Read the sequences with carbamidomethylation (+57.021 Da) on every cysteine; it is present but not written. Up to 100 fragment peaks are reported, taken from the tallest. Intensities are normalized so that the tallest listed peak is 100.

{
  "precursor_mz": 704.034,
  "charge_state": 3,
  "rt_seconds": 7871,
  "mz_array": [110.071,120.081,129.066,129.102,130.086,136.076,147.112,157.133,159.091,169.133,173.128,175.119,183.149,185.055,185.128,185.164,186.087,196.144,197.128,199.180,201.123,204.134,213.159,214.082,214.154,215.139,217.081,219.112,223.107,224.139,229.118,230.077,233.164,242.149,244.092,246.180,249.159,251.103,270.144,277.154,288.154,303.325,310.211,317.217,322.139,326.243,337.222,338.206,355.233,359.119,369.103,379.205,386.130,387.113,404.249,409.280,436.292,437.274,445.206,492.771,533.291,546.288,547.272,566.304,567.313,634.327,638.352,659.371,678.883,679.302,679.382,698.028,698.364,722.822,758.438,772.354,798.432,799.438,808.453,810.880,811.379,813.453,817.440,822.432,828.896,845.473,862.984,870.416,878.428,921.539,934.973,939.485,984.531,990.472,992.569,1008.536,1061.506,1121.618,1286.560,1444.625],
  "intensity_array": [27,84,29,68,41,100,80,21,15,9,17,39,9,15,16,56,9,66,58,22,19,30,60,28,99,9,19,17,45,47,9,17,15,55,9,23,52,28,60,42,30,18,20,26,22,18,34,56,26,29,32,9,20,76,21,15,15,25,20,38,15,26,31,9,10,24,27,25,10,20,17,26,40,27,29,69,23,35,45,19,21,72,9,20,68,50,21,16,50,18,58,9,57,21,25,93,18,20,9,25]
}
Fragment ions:
147.112 → y1 +K
246.180 → y2 +V
317.217 → y3 +A
533.291 → y5 +SE
817.440 → y8 +GNI
1286.560 → y12
679.302 → y13++ +A
1444.625 → y14 +S
722.822 → y14++
772.354 → y15++ +V
828.896 → y16++ +I
878.428 → y17++ +V
934.973 → y18++ +I
242.149 → b2 +QI
355.233 → b3 +I
129.102 → y1-H2O
130.086 → y1-NH3
224.139 → b2-H2O
337.222 → b3-H2O
338.206 → b3-NH3
436.292 → b4-H2O
437.274 → b4-NH3
214.154 → a2
698.028 → p-H2O+++
326.243 → internal IIV
698.364 → p-H2O+++ M+1
Putative peptide: QIIVIVSASNDMGNISEAVK, carrying a sodium ion in place of a proton (+21.982 Da) at an undetermined site, fairly confident, 90%

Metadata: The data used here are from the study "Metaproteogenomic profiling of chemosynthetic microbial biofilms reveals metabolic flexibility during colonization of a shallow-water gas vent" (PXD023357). Sample details: organism: microbial mat metagenome (Epsilon- and Gammaproteobacteria); material: filamentous microbial biofilm; setting: shallow-water marine gas vent, about 3 m depth; extract: total protein, Laemmli buffer and urea, in-gel trypsin digest; method: label-free nanoLC-MS/MS, C18, Q Exactive HF, data-dependent acquisition. Enzyme used for proteolysis: trypsin.